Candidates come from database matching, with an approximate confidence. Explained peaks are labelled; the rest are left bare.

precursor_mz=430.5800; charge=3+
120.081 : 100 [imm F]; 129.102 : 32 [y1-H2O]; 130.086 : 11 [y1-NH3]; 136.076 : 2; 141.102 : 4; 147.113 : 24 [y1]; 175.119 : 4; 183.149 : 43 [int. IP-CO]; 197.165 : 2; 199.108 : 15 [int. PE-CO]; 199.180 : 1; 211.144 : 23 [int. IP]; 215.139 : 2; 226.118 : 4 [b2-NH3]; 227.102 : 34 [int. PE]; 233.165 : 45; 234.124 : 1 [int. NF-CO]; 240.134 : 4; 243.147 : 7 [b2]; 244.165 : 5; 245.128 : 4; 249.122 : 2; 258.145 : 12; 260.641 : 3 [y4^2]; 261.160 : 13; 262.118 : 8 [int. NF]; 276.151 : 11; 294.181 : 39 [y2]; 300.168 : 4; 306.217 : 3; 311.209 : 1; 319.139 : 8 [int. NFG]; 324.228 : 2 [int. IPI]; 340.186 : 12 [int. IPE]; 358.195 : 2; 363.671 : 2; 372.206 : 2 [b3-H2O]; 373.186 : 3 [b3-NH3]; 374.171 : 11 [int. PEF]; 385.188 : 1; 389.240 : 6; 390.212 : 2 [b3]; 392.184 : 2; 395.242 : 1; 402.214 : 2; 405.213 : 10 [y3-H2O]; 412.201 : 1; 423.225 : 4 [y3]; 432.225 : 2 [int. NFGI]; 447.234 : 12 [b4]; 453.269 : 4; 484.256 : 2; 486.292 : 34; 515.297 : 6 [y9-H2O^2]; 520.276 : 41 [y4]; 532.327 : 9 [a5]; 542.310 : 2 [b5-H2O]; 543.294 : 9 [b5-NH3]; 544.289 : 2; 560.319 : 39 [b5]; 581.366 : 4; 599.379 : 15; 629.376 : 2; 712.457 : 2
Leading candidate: KNFGIPIPEFK (prob. 0.99)
Modifications: none
Calculated mass: 1288.7180 Da
Precursor error: +0.2 ppm
Share of listed intensity explained: 72%
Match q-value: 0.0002
Source protein: Beta sliding clamp (dnaN, Q73R60)
Location: 182-192
Species: Treponema denticola

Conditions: Species sampled: Treponema denticola ATCC 35405. Conditions of this sample: strain: ATCC 35405. The protein sample was treated with trypsin for digestion. Run on Q Exactive.